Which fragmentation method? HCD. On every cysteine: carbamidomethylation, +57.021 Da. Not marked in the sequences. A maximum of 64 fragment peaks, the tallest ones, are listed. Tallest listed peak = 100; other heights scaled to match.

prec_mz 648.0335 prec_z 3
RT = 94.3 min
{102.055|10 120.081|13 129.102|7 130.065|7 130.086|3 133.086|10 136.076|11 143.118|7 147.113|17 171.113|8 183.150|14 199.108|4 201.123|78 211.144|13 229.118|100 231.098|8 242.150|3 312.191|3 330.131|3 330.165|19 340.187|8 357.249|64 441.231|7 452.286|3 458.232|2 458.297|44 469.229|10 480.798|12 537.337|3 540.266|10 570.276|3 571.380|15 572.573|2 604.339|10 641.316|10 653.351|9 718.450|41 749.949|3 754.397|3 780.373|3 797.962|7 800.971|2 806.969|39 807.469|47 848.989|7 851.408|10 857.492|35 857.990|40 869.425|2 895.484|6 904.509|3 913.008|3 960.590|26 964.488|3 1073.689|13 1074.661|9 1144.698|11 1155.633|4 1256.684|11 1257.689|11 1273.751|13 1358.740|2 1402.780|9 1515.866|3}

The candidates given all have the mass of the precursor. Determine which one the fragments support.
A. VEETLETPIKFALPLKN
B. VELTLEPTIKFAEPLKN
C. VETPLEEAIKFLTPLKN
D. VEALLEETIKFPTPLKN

(C)
Looking at matched b and y ions, we get 3 for A, 2 for B, 12 for C and 2 for D.

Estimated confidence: 99%
What each peak is:
102.06: immonium E
120.08: immonium F
171.11: int. TP-CO
183.15: int. PL-CO
199.11: int. TP
201.12: a2
211.14: int. PL
229.12: b2
231.10: int. ET
312.19: int. TPL
330.13: int. EEA
330.17: b3
340.19: int. PLE
441.23: int. ETPL
469.23: int. PLEE
480.80: y8²⁺
537.34: y9²⁺
540.27: int. PLEEA
653.35: int. PLEEAI
780.37: b7-H2O
797.96: y14-H2O²⁺
806.97: y14²⁺
807.47: y14²⁺+i
848.99: y15-NH3²⁺
851.41: b8-H2O
857.49: y15²⁺
857.99: y15²⁺+i
869.43: b8
913.01: y16-H2O²⁺
960.59: y8
964.49: b9-H2O
1144.70: y10
1273.75: y11
1402.78: y12
1515.87: y13